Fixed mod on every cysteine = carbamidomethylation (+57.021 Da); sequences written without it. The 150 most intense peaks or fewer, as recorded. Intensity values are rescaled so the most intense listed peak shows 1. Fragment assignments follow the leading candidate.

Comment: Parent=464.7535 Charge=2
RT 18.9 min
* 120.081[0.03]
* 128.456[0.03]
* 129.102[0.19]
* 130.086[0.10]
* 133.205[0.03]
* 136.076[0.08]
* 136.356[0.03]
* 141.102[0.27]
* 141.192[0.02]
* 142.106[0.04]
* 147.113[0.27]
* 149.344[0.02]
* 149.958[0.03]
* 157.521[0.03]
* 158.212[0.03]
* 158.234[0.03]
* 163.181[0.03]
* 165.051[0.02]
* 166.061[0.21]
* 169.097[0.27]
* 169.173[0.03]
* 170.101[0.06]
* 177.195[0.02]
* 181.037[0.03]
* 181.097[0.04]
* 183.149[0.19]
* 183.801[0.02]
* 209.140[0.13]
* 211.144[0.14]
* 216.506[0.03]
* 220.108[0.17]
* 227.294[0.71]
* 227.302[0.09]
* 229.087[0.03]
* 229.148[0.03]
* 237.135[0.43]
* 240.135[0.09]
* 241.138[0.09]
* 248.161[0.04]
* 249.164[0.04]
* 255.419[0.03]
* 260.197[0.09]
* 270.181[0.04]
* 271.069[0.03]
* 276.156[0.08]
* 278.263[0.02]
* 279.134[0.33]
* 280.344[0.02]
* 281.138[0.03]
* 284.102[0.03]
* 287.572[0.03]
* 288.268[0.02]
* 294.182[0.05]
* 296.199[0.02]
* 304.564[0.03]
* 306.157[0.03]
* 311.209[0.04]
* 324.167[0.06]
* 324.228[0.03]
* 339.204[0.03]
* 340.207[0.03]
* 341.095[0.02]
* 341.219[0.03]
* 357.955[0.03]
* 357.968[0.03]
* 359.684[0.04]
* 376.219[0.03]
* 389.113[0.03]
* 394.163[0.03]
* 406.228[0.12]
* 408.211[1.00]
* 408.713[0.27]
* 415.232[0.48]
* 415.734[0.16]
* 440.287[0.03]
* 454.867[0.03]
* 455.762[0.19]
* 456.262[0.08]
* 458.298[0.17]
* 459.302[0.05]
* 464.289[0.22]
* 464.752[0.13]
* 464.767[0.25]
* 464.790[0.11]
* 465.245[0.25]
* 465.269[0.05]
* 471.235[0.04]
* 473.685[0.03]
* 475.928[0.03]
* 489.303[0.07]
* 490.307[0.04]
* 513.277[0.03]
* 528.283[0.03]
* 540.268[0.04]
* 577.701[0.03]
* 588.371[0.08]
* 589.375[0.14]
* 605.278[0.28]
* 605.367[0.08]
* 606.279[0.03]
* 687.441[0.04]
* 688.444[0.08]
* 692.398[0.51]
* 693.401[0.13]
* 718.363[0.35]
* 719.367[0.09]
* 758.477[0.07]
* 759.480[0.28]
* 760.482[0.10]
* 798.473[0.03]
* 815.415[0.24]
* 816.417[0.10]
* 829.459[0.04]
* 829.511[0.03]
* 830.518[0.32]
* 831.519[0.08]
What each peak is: 147.113 is y1+ +K, 276.156 is y2+ +E, 605.278 is y5+ +AEE, 718.363 is y6+ +L, 359.684 is y6++, 815.415 is y7+ +P, 408.211 is y7++, 211.144 is b2+ +LP, 324.228 is b3+ +L, 129.102 is y1-H2O+, 130.086 is y1-NH3+, 183.149 is a2+, 464.752 is parent++, 540.268 is int. PLAEE, 408.713 is y7++ iso1, 606.279 is y5+ iso1, 719.367 is y6+ iso1, 816.417 is y7+ iso1
Sequence: LPLAEEEK - confident
Calculated monoisotopic mass: 927.4913 Da
Precursor mass error: +1.2 ppm
Intensity explained: 29%
Bonds covered: 5 of 7
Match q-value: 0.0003
Taxon: Homo sapiens
Measured neutral mass: 927.492 Da
Residues whose order the peaks leave open: A4-E6
Further peaks fit a co-eluting peptide: VHSFPTLK (2+), giving 237.135 is b2+, 260.197 is y2+, 324.167 is b3+, 458.298 is y4+, 471.235 is b4+, 605.367 is y5+, 692.398 is y6+, 829.459 is y7+

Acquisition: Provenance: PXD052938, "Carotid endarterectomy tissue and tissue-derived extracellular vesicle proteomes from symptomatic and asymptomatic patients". Source organism: Homo sapiens. The digest was prepared with trypsin. Spectra were recorded on Orbitrap Exploris 480 using HCD fragmentation.